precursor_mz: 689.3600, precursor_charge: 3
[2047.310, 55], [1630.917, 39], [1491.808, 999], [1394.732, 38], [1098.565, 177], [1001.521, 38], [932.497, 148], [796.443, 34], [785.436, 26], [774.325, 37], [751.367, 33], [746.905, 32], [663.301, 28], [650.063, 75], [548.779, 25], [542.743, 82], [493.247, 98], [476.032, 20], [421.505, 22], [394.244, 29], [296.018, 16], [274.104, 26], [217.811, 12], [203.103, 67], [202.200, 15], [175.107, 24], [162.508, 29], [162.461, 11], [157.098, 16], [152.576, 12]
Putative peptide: TTGSEVPPAKPSEPEVALEK (probable, 90%)
Formula: C90H148N22O33
Calculated monoisotopic mass: 2065.0579 Da
Mass error: +0.1 ppm
Neutral mass: 2065.058 Da
Order taken from the database: G3-V6, P8-K10, S12-E13, P14-K20
Fragment assignments: 175.11 -> a_2 | 203.10 -> b_2 | 274.10 -> int(GSE) | 394.24 -> int(PPAK) | 751.37 -> b_8-H2O | 785.44 -> y_7 | 932.50 -> y_18²⁺ | 1001.52 -> y_9 | 1098.57 -> y_10 | 1394.73 -> y_13 | 1491.81 -> y_14

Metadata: Derived from Carassius carassius. Brain tissue lysed, acetone-precipitated, reduced, alkylated and trypsin-digested; phosphopeptides enriched on TiO2; nano-LC C18 50 cm, 180 min gradient; Q Exactive data-dependent top-10 HCD, label-free quantitation. Experimental condition: material: brain; extract: phosphopeptides (TiO2 enrichment). Enzyme used for proteolysis: trypsin. Which instrument? Q Exactive.